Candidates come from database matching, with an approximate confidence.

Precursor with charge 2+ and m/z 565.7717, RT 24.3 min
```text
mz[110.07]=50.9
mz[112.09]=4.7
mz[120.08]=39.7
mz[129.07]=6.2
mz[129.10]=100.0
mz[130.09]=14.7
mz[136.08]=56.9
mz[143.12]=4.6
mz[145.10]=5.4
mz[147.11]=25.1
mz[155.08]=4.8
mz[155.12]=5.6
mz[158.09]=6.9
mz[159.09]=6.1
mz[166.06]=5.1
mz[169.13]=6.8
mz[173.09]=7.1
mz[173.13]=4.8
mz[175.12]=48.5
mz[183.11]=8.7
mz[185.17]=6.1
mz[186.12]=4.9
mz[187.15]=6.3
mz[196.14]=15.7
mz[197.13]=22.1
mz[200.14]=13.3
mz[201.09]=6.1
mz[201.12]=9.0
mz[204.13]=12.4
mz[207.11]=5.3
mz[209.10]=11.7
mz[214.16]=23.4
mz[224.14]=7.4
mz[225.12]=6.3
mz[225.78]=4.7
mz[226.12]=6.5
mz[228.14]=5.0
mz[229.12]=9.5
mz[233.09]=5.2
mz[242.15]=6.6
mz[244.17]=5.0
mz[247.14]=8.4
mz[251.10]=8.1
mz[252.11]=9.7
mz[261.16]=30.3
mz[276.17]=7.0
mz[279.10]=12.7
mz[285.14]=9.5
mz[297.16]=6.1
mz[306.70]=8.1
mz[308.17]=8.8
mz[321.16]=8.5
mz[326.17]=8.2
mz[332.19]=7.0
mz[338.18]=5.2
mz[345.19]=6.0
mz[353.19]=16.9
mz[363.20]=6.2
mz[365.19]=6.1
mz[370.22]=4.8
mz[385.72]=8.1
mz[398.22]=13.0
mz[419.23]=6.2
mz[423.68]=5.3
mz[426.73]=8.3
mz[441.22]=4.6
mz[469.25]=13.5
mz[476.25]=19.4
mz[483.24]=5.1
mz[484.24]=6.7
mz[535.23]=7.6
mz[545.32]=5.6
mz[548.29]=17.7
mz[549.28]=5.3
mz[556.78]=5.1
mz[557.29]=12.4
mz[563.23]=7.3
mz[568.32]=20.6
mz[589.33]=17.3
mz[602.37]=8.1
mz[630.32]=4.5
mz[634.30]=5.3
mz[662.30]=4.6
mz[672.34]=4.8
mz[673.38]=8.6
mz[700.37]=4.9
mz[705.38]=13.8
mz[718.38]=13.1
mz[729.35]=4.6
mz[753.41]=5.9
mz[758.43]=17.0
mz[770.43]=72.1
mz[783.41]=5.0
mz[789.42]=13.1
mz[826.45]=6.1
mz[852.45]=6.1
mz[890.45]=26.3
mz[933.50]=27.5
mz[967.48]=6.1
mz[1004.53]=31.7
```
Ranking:
- YDFHVAHGGK (confident)
Mods: none | Monoisotopic mass: 1129.5305 Da | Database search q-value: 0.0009 | Residues whose order the peaks leave open: none
Peak labels: Imm-H at 110.07, Imm-F at 120.08, y1-H2O at 129.10, y1-NH3 at 130.09, Imm-Y at 136.08, y1 at 147.11, y2-H2O at 186.12, y2 at 204.13, a2 at 251.10, HGG internal at 252.11, y3 at 261.16, b2 at 279.10, y7++ at 353.19, VAHG internal at 365.19, y4 at 398.22, y8++ at 426.73, y5 at 469.25, y9++ at 484.24, a4 at 535.23, b4 at 563.23, y6 at 568.32, a5 at 634.30, b5 at 662.30, y7 at 705.38, y8 at 852.45, y9 at 967.48

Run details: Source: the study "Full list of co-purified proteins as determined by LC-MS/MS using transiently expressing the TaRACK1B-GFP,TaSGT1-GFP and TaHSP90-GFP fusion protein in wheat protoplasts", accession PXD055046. Sampled organism(s): Triticum aestivum. Enzyme: trypsin. Fragmentation mode: HCD.